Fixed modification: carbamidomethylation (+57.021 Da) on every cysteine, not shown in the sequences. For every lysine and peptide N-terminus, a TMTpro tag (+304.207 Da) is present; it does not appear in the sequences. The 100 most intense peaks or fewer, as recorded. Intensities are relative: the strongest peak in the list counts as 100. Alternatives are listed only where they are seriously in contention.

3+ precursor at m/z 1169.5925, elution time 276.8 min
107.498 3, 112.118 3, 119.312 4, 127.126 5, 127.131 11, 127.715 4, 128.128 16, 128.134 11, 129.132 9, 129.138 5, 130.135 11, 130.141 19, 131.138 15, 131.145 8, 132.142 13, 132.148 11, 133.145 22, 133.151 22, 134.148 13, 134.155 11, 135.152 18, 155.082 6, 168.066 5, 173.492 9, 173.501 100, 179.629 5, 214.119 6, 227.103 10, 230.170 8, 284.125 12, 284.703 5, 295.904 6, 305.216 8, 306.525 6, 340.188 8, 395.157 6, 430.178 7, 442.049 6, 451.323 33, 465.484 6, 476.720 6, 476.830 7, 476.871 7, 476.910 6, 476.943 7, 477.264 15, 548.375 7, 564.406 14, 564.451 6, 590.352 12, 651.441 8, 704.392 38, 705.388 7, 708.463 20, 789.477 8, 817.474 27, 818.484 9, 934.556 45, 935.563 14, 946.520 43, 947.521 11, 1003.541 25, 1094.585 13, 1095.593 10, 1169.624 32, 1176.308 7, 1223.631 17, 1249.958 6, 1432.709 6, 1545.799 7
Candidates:
#1 GDINIEGPSMNIEGPELNVECPEGSLK [almost certain]
Modifications: only the fixed ones
Matched intensity: 70%
Cleavages seen: 15 of 26
From protein: AHNAK nucleoprotein (Ahnak, E9Q616)
Location: 3229-3255
Species: Mus musculus
Peaks accounted for:
m/z 127.126: reporter
m/z 127.131: reporter
m/z 128.128: reporter
m/z 128.134: reporter
m/z 129.132: reporter
m/z 129.138: reporter
m/z 130.135: reporter
m/z 130.141: reporter
m/z 131.138: reporter
m/z 131.145: reporter
m/z 132.142: reporter
m/z 132.148: reporter
m/z 133.145: reporter
m/z 133.151: reporter
m/z 134.148: reporter
m/z 134.155: reporter
m/z 135.152: reporter
m/z 155.082: GP internal
m/z 214.119: NV internal
m/z 227.103: PE internal
m/z 284.125: EGP internal
m/z 305.216: tag ion
m/z 340.188: PEL internal
m/z 430.178: PSMN internal
m/z 451.323: y1
m/z 477.264: b2
m/z 564.406: y2
m/z 590.352: b3
m/z 651.441: y3
m/z 704.392: b4
m/z 708.463: y4
m/z 789.477: a5
m/z 817.474: b5
m/z 818.484: b5 M+1
m/z 934.556: y6
m/z 935.563: y6 M+1
m/z 946.520: b6
m/z 947.521: b6 M+1
m/z 1003.541: b7
m/z 1094.585: y7
m/z 1095.593: y7 M+1
m/z 1223.631: y8
m/z 1432.709: b11
m/z 1545.799: b12

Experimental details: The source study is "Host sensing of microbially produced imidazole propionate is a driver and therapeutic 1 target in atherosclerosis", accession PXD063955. The sample was obtained from Mus musculus. The digest was prepared with trypsin. Tandem mass spectra were obtained on Orbitrap Fusion by means of HCD fragmentation.